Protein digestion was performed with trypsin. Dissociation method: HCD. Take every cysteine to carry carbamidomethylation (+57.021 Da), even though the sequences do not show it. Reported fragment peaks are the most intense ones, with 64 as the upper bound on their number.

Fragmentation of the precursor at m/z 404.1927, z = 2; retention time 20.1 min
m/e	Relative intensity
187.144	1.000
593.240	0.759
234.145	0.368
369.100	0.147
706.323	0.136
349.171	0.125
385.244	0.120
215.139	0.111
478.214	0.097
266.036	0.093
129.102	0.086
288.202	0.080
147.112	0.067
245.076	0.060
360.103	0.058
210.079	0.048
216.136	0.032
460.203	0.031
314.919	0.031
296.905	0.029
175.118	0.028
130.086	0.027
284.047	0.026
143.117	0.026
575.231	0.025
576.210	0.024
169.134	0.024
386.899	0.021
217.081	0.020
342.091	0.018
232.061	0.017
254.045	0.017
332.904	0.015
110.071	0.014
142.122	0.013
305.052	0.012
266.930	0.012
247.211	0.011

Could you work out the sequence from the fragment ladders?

Precursor (2+) at m/z 404.1927: neutral mass 806.371 Da.

y series (read from the C-terminus; start 19.018, water plus a proton):
y1 147.112: +128.094 = K
y2 234.145: +87.033 = S
y3 349.171: +115.026 = D
y4 478.214: +129.043 = E
y5 593.240: +115.026 = D
y6 706.323: +113.083 = L/I
From the final y ion to the whole peptide (MH+): 101.06 = T

Sequence matched: TLDEDSK (theoretical mass 806.366 Da). The masses do not tell L from I, so that choice is not read from the ladders.

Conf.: highly likely, 90%
Identified fragments: 129.102: y1-H2O+, 130.086: y1-NH3+, 147.112: y1+, 187.144: a2+, 215.139: b2+, 216.136: y2-H2O+, 217.081: int(DE-CO), 234.145: y2+, 245.076: int(DE), 342.091: int(DED-H2O), 349.171: y3+, 360.103: int(DED), 460.203: y4-H2O+, 478.214: y4+, 575.231: y5-H2O+, 576.210: y5-NH3+, 593.240: y5+, 706.323: y6+